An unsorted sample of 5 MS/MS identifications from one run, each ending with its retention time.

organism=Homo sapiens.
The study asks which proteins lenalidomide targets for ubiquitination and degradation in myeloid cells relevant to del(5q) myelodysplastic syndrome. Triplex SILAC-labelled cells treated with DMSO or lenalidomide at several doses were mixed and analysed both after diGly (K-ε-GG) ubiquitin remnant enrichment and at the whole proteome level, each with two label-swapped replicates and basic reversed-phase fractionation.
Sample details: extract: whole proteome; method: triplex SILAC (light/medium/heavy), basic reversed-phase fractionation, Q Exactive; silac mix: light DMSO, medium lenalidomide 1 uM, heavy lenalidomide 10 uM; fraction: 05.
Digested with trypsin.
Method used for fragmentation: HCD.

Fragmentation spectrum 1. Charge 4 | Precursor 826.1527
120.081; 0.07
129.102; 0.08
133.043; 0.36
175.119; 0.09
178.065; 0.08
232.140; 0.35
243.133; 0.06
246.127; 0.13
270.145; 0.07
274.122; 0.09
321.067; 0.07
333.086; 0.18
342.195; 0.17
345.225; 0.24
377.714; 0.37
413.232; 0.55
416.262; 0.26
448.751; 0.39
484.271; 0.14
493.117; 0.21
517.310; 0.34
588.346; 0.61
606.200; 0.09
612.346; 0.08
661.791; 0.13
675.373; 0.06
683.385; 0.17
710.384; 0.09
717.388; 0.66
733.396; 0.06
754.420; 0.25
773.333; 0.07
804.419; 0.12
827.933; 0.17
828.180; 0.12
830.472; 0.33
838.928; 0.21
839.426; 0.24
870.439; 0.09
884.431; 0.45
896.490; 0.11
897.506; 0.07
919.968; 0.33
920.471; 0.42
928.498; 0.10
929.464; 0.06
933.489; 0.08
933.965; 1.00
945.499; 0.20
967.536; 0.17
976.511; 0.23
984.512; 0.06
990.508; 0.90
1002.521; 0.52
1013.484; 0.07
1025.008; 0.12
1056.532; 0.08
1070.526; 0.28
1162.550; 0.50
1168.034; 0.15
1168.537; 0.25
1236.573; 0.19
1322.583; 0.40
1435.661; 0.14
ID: RAALEAAAAAAPERGGGSC[+57.0215]VLC[+57.0215]C[+57.0215]GDLEATALGR
Estimated confidence: 99%
Also possible: none in contention
Fragment assignments:
- 933.965: b20++
- 990.508: b21++
- 717.388: y7
- 588.346: y6
- 413.232: b9++
- 1002.521: y10
- 1162.550: y11
- 884.431: b19++
- 1322.583: y12
- 448.751: b10++
- 377.714: b8++
- 133.043: imm(C(cam))
- 232.140: y2
- 517.310: y5
- 830.472: y8
- 1070.526: b22++
- 416.262: y4
- 1168.537: y22++ isotope
- 754.420: b8
- 345.225: y3
- 493.117: internal C[+57.0215]C[+57.0215]GD
- 945.499: y9
- 1236.573: b25++
- 333.086: internal C[+57.0215]GD
- 683.385: b7
- 967.536: b11
- 342.195: b7++
- 1168.034: y22++
- 484.271: b11++
- 1435.661: y13
- 246.127: internal LC[+57.0215]-CO
- 661.791: y12++
- 804.419: b18++
- 896.490: b10
- 274.122: internal LC[+57.0215]
- 175.119: y1
- 612.346: b6
- 321.067: internal C[+57.0215]C[+57.0215]
- 675.373: b14++
- 243.133: internal LE
- 984.512: y10-H2O
Retention time: 61.7 min

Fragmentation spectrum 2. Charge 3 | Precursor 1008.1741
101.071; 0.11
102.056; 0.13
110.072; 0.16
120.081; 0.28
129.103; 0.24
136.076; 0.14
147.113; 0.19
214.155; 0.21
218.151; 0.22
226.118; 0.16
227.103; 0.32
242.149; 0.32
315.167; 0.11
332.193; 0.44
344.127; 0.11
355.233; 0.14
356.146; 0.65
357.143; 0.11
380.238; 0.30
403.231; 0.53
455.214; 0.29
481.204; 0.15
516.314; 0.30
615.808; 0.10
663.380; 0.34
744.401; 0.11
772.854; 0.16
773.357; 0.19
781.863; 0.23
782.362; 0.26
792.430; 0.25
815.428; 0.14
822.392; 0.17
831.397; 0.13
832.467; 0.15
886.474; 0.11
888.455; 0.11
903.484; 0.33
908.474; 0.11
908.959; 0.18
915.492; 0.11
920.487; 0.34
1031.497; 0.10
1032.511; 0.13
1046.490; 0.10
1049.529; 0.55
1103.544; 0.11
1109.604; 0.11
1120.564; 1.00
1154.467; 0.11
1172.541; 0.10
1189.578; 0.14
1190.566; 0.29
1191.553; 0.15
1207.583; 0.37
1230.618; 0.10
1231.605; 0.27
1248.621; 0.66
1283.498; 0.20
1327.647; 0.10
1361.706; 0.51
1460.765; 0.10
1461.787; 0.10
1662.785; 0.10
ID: QLLDKYAAC[+57.0215]GSPEEVLQAEQEFLANAK
Estimated confidence: 90%
Also possible: none in contention
Fragment assignments:
- 1248.621: y11
- 356.146: internal PEE
- 1049.529: y9
- 403.231: y4
- 1361.706: y12
- 332.193: y3
- 1207.583: b11
- 920.487: y8
- 663.380: y6
- 903.484: b8
- 242.149: b2
- 227.103: internal PE
- 516.314: y5
- 455.214: internal PEEV
- 1190.566: b11-NH3
- 120.081: imm(F)
- 1231.605: y11-NH3
- 782.362: b14++ isotope
- 792.430: y7
- 129.103: y1-H2O
- 781.863: b14++
- 218.151: y2
- 214.155: a2
- 773.357: b14-NH3++
- 147.113: y1
- 822.392: b15-H2O++
- 772.854: b14-H2O++
- 832.467: b7
- 1189.578: b11-H2O
- 136.076: imm(Y)
- 355.233: b3
- 815.428: b7-NH3
- 831.397: b15++
- 102.056: imm(E)
- 1032.511: y9-NH3
- 908.474: y16++
- 886.474: b8-NH3
- 315.167: y3-NH3
- 1103.544: y10-NH3
- 101.071: a1
- 744.401: b6-NH3
- 615.808: y11-H2O++
- 1046.490: b9-NH3
- 1460.765: y13
- 1230.618: y11-H2O
Retention time: 88.7 min

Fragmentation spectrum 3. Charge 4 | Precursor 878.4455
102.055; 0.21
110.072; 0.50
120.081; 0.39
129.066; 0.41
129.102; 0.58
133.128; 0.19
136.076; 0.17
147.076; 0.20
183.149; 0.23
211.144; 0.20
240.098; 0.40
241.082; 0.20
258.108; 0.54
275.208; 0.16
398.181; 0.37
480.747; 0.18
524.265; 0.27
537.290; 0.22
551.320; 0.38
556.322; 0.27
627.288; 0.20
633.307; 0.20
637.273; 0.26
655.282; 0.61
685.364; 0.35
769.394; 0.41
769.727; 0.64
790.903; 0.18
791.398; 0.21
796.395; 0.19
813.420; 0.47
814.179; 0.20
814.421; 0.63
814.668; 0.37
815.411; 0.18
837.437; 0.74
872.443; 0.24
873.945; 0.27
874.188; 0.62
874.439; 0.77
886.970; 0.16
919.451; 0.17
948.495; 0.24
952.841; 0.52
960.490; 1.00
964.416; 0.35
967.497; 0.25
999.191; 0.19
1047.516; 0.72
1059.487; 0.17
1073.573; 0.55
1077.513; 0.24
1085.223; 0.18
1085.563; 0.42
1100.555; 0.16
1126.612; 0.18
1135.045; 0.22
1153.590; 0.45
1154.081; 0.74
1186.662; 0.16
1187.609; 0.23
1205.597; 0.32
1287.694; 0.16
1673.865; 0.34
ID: EQPYHPPDIKPLYC[+57.0215]VPASMTLLFQESGHKK
Estimated confidence: 99%
Also possible: none in contention
Fragment assignments:
- 960.490: y8
- 874.439: precursor-NH3++++ isotope
- 837.437: y15++
- 769.727: y20+++ isotope
- 874.188: precursor-NH3++++
- 655.282: b5
- 129.102: y1-H2O
- 1073.573: y9
- 258.108: b2
- 952.841: y25+++
- 110.072: imm(H)
- 813.420: y7
- 1153.590: y20++
- 1085.563: y28+++ isotope
- 769.394: y20+++
- 240.098: b2-H2O
- 120.081: imm(F)
- 551.320: internal PPDIK
- 398.181: internal PYH
- 685.364: y6
- 964.416: b8
- 1673.865: y15
- 1205.597: b10
- 556.322: y5
- 873.945: precursor-H2O++++
- 637.273: b5-H2O
- 183.149: internal PL-CO
- 537.290: y9++
- 102.055: a1
- 627.288: a5
- 211.144: internal PL
- 241.082: b2-NH3
- 633.307: internal PLYC[+57.0215]V
- 796.395: y7-NH3
- 1085.223: y28+++
- 480.747: y8++
- 1059.487: b9-H2O
- 136.076: imm(Y)
- 919.451: b15++
- 886.970: y16++
- 1186.662: y10
- 1287.694: y11
- 275.208: y2
Retention time: 79.5 min

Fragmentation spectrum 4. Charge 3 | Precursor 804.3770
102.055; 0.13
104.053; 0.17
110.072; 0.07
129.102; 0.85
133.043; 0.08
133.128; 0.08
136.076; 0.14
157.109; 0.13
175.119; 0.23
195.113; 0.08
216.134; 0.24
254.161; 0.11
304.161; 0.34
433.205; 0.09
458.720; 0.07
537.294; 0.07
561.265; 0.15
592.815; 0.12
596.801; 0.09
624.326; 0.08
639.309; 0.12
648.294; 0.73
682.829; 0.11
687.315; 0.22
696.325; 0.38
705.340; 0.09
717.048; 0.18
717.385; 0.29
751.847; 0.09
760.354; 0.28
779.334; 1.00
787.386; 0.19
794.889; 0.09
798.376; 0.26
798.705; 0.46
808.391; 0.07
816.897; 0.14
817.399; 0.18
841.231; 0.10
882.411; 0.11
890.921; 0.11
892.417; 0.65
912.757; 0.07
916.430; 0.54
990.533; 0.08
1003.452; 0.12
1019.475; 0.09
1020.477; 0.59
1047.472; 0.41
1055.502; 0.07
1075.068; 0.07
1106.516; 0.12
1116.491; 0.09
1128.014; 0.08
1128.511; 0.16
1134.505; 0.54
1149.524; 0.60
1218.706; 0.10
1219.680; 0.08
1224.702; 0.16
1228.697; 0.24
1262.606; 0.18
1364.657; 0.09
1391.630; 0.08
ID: RPPWSYEMSKEQLMSQEER
Estimated confidence: 99%
Also possible: none in contention
Fragment assignments:
- 779.334: y6
- 648.294: y5
- 892.417: y7
- 1149.524: y9
- 1020.477: y8
- 916.430: b7
- 1134.505: b9
- 798.705: precursor-NH3+++
- 1047.472: b8
- 696.325: b11++
- 304.161: y2
- 760.354: b12++
- 798.376: precursor-H2O+++
- 216.134: internal SK
- 175.119: y1
- 687.315: b11-H2O++
- 787.386: b6
- 817.399: b13++ isotope
- 1262.606: b10
- 104.053: imm(M)
- 1128.511: y18++ isotope
- 561.265: y4
- 136.076: imm(Y)
- 816.897: b13++
- 102.055: imm(E)
- 157.109: y1-H2O
- 639.309: y10++
- 1106.516: a9
- 1003.452: y8-NH3
- 882.411: b14++
- 682.829: y11++
- 254.161: b2
- 751.847: b12-NH3++
- 1019.475: a8
- 1116.491: b9-H2O
- 1364.657: y11
- 433.205: y3
- 1128.014: y18++
- 624.326: b5
- 195.113: internal PP
- 1391.630: b11
- 458.720: b7++
- 537.294: b4
- 808.391: b13-NH3++
Retention time: 49.9 min

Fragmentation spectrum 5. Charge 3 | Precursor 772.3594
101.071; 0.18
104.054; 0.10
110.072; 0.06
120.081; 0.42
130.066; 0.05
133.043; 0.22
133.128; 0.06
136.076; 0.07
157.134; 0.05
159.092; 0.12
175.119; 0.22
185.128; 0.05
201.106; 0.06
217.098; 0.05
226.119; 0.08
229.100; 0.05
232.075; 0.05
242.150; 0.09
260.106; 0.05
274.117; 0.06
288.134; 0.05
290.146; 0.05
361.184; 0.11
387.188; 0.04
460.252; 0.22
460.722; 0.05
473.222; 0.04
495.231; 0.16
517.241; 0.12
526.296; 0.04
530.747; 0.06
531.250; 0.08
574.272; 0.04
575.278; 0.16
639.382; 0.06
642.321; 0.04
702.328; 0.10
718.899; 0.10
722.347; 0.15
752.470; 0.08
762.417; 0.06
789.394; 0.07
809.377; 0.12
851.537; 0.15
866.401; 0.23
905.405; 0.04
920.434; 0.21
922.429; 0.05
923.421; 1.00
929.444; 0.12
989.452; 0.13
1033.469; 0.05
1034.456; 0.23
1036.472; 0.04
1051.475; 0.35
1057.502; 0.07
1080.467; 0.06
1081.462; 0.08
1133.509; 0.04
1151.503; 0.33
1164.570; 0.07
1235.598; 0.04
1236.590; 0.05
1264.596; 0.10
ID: MPPFTQAFC[+57.0215]ALQGGSFDVADR
Estimated confidence: 99%
Also possible: none in contention
Fragment assignments:
- 923.421: y9
- 120.081: imm(F)
- 1051.475: y10
- 1151.503: b10
- 1034.456: y10-NH3
- 866.401: y8
- 175.119: y1
- 460.252: y4
- 133.043: imm(C(cam))
- 920.434: b8
- 101.071: imm(Q)
- 575.278: y5
- 722.347: y6
- 517.241: y10-H2O++
- 809.377: y7
- 361.184: y3
- 1264.596: b11
- 104.054: imm(M)
- 702.328: b6
- 242.150: internal LQ
- 1081.462: b9 isotope
- 1164.570: y11
- 1080.467: b9
- 201.106: a2
- 232.075: internal C[+57.0215]A
- 229.100: b2
- 1033.469: y10-H2O
- 157.134: internal AL-CO
- 185.128: internal AL
- 290.146: y2
- 1236.590: a11
- 1235.598: y12
- 642.321: internal PPFTQA
- 574.272: b5
- 905.405: y9-H2O
- 473.222: b4
Retention time: 92.8 min